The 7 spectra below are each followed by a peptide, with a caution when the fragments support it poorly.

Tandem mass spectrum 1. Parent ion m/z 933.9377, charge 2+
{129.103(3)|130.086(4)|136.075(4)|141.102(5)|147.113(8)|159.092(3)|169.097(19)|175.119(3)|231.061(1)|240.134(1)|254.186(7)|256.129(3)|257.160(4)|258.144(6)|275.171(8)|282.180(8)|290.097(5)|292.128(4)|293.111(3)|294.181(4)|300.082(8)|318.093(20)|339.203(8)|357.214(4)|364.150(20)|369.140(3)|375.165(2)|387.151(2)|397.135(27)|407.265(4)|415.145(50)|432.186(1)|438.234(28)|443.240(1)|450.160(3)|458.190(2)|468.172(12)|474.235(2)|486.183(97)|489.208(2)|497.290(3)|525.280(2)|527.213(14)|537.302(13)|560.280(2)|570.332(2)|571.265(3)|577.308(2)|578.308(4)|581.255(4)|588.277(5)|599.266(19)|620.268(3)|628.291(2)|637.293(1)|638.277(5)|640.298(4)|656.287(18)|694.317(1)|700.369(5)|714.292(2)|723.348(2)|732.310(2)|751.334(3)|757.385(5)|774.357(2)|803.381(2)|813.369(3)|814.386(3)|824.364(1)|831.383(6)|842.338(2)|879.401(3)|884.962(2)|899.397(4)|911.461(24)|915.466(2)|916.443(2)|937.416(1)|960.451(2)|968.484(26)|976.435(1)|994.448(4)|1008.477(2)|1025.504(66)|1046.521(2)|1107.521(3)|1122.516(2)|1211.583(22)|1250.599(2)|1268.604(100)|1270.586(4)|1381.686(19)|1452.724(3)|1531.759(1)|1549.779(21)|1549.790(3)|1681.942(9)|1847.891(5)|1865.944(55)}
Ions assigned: 147.11 y1 +K; 275.17 y2 +Q; 438.23 y3 +Y; 537.30 y4 +V; 700.37 y5 +Y; 757.39 y6 +G; 911.46 y8 +PG; 968.48 y9 +G; 1025.50 y10 +G; 1211.58 y11 +W; 1268.60 y12 +G; 1381.69 y13 +I; 1452.72 y14 +A; 1549.78 y15 +P; 231.06 b2 +(fo)-SD; 318.09 b3 +S; 415.15 b4 +P; 486.18 b5 +A; 599.27 b6 +I; 656.29 b7 +G; 129.10 y1-H2O; 130.09 y1-NH3; 257.16 y2-H2O; 258.14 y2-NH3; 1008.48 y10-NH3; 300.08 b3-H2O; 397.14 b4-H2O; 468.17 b5-H2O; 581.26 b6-H2O; 638.28 b7-H2O; 824.36 b8-H2O; 290.10 a3; 387.15 a4; 458.19 a5; 628.29 a7; 141.10 PA-CO internal; 169.10 PA internal; 256.13 SPA internal; 282.18 PAI internal; 292.13 YQ internal; 339.20 PAIG internal; 375.17 PGGY internal; 474.24 PGGYV internal; 525.28 PAIGW internal; 637.29 PGGYVY internal; 136.08 immonium Y; 159.09 immonium W
Peptide: (fo)-SDSPAIGWGGPGGYVYQK [80%] / S(fo)DSPAIGWGGPGGYVYQK [10%]
These differ only in where the modification sits.

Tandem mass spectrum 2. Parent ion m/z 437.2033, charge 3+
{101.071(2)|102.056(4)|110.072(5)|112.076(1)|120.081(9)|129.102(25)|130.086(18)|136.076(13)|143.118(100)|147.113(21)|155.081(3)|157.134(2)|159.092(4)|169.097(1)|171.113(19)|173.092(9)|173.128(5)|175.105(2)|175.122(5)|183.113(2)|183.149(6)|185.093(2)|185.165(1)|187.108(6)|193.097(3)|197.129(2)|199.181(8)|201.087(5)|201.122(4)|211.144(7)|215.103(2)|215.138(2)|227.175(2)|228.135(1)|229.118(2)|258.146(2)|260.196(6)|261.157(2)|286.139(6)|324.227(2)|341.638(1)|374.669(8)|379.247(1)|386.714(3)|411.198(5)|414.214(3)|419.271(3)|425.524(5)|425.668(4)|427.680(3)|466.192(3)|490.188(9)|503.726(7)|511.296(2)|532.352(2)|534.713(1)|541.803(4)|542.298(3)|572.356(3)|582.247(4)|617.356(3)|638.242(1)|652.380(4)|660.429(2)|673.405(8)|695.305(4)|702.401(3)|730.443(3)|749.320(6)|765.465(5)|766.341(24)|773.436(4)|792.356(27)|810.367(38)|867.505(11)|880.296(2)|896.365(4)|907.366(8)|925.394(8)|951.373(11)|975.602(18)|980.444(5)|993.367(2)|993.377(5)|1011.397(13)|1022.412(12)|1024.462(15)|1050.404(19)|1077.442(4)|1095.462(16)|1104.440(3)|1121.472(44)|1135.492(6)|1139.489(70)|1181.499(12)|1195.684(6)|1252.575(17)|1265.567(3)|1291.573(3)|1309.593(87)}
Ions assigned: 147.11 y1 +K; 260.20 y2 +L; 386.71 y7 2+; 925.39 y8 +D(ca); 1024.46 y9 +V; 1139.49 y10 +D; 1252.58 y11 +L; 171.11 b2 +GL; 286.14 b3 +D; 1050.40 b10; 129.10 y1-H2O; 130.09 y1-NH3; 503.73 y9-H2O 2+; 1121.47 y10-H2O; 143.12 a2; 258.15 a3; 1022.41 a10; 1309.59 prec; 102.06 immonium E
Peptide: GLDVDPTNEALK, carrying a calcium ion in place of two protons (+37.947 Da) at an undetermined site [90%]

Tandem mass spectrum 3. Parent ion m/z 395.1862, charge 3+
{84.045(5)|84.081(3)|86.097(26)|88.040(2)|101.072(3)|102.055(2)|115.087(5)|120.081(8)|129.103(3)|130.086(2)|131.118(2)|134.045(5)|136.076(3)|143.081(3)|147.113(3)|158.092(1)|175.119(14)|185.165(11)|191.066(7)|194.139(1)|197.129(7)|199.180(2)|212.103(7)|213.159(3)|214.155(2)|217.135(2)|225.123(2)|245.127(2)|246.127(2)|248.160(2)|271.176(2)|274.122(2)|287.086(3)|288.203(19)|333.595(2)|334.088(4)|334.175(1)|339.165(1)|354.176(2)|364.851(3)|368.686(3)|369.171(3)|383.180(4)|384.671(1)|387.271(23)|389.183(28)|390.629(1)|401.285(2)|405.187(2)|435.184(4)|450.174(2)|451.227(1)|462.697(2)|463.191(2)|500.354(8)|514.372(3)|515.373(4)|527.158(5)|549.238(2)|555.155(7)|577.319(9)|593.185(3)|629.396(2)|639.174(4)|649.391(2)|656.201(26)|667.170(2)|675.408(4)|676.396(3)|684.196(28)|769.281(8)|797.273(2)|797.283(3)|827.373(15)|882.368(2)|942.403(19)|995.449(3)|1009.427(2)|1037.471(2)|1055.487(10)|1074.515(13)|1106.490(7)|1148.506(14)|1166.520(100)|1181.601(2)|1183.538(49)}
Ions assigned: 175.12 y1 +R; 288.20 y2 +I; 387.27 y3 +V; 194.14 y3 2+; 500.35 y4 +L; 334.18 y5 2+ +E(ca); 827.37 y6 +C(cam); 942.40 y7 +D; 1055.49 y8 +L; 684.20 b5; 797.28 b6 +L; 1009.43 b8 +VI; 158.09 y1-NH3; 271.18 y2-NH3; 405.19 y6-H2O 2+; 462.70 y7-H2O 2+; 463.19 y7-NH3 2+; 1037.47 y8-H2O; 225.12 b2-NH3; 339.17 b3-H2O; 667.17 b5-NH3; 101.07 a1; 214.16 a2; 656.20 a5; 769.28 a6; 389.18 prec-H2O 3+; 1183.54 prec; 84.05 immonium Q-NH3; 86.10 immonium L/I; 88.04 immonium D
Peptide: QLDC(cam)ELVIR with a calcium ion in place of two protons (+37.947 Da); the site is not settled [45%] / QLDC(cam)EIVIR + a calcium ion in place of two protons (+37.947 Da) (site open) [45%]
Leucine and isoleucine cannot be told apart here.

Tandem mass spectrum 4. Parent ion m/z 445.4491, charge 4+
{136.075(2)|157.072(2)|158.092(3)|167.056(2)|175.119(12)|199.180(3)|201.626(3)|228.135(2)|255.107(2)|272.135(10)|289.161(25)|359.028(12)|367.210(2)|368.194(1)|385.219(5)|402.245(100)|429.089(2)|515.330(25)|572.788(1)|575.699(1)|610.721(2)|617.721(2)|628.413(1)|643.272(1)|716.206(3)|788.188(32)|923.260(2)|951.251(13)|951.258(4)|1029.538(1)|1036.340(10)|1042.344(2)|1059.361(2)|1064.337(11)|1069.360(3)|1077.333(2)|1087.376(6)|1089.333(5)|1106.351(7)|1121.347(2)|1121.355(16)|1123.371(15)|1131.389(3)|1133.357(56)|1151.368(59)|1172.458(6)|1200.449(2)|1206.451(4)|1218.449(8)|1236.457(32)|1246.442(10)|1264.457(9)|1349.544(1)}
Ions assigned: 175.12 y1 +R; 289.16 y2 +N; 402.25 y3 +L; 201.63 y3 2+; 515.33 y4 +I; 628.41 y5 +L; 572.79 y9 2+; 788.19 b6; 951.25 b7 +Y; 1064.34 b8 +L; 1151.37 b9 +S; 1264.46 b10 +L; 158.09 y1-NH3; 272.14 y2-NH3; 385.22 y3-NH3; 1087.38 b9-CH4SO; 1133.36 b9-H2O; 1200.45 b10-CH4SO; 1246.44 b10-H2O; 923.26 a7; 1036.34 a8; 1123.37 a9; 1236.46 a10; 228.14 LN internal; 136.08 immonium Y
Peptide: M(ox)PC(cam)TEDYLSLILNR and a calcium ion in place of two protons (+37.947 Da), position not fixed by the fragments [85%]

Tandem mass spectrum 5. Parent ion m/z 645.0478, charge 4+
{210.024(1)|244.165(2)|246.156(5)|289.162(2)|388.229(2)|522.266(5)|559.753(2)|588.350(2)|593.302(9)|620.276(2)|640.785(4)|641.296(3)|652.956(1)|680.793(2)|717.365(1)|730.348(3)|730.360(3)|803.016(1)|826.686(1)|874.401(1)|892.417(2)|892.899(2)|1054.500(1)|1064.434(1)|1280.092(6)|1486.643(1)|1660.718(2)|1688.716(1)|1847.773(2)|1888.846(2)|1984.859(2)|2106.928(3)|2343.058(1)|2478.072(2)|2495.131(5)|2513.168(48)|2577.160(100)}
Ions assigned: 246.16 y2 +AR; 522.27 y4 +FE; 593.30 y5 +A; 730.36 y6 +H; 874.40 y8 +SG; 559.75 y10 2+ +PM(ox); 2106.93 y19; 803.02 y22 3+ +NGE; 2478.07 y23 +A; 826.69 y23 3+; 620.28 y23 4+; 1847.77 b18; 1984.86 b19 +H; 1054.50 y10-CH4SO; 2343.06 y22-CH4SO; 640.79 prec-NH3 4+; 2577.16 prec
Peptide: VANGEPLPLSQSEVPM(ox)SGHAFEAR plus a calcium ion in place of two protons (+37.947 Da), site not determined [40%]

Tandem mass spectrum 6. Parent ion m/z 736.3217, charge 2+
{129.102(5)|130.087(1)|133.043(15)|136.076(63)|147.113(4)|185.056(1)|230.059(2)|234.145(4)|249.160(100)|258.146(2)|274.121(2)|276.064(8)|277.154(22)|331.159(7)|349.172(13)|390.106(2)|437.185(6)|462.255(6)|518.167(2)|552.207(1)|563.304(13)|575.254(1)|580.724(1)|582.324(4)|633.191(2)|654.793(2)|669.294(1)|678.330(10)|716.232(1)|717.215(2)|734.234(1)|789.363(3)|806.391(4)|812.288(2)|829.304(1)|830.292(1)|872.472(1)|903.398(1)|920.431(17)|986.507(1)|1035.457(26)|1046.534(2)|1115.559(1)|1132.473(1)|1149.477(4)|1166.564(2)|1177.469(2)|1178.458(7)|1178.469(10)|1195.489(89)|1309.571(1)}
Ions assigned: 147.11 y1 +K; 234.15 y2 +S; 349.17 y3 +S(fo); 462.26 y4 +I; 563.30 y5 +T; 678.33 y6 +D; 806.39 y7 +Q; 920.43 y8 +N; 1035.46 y9 +D; 1195.49 y10 +C(cam); 654.79 y11 2+ +I; 277.15 b2 +YI; 437.19 b3 +C(cam); 552.21 b4 +D; 129.10 y1-H2O; 130.09 y1-NH3; 331.16 y3-H2O; 789.36 y7-NH3; 903.40 y8-NH3; 1177.47 y10-H2O; 1178.46 y10-NH3; 249.16 a2; 274.12 IC(cam) internal; 276.06 C(cam)D internal; 390.11 C(cam)DN internal; 518.17 C(cam)DNQ internal; 133.04 immonium C(cam); 136.08 immonium Y
Peptide: YIC(cam)DNQDTIS(fo)SK [85%]
Mods: carbamidomethylation on C3 and formylation on S10
Calculated monoisotopic mass: 1470.6297 Da
Error: -0.6 ppm
Residues whose order the peaks leave open: none

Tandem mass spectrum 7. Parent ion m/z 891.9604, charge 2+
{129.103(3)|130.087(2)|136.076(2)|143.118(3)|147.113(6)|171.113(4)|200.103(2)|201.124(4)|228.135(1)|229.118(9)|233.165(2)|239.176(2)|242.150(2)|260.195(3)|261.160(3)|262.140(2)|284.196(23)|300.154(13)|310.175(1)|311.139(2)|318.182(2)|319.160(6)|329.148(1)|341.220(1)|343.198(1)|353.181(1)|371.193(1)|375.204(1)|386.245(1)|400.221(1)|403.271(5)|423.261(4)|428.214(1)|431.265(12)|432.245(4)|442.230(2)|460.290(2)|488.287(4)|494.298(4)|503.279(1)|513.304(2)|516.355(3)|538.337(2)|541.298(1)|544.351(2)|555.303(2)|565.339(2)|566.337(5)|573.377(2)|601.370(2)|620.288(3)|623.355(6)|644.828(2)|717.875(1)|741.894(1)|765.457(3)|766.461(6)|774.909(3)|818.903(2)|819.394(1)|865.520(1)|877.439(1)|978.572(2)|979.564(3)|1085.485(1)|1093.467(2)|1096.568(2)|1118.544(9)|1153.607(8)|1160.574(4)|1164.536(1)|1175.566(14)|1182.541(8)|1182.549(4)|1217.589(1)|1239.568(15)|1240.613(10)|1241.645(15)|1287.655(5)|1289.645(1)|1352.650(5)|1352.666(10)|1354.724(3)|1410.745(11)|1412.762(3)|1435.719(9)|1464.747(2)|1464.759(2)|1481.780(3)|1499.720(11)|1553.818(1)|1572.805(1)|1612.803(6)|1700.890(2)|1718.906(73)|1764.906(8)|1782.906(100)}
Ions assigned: none made
Peptide: no peptide assigned

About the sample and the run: The material is from Arabidopsis thaliana. The digestion used trypsin. Spectrometer: Q Exactive HF. Where isotope peaks gave a fragment's charge, it was converted to its singly charged m/z.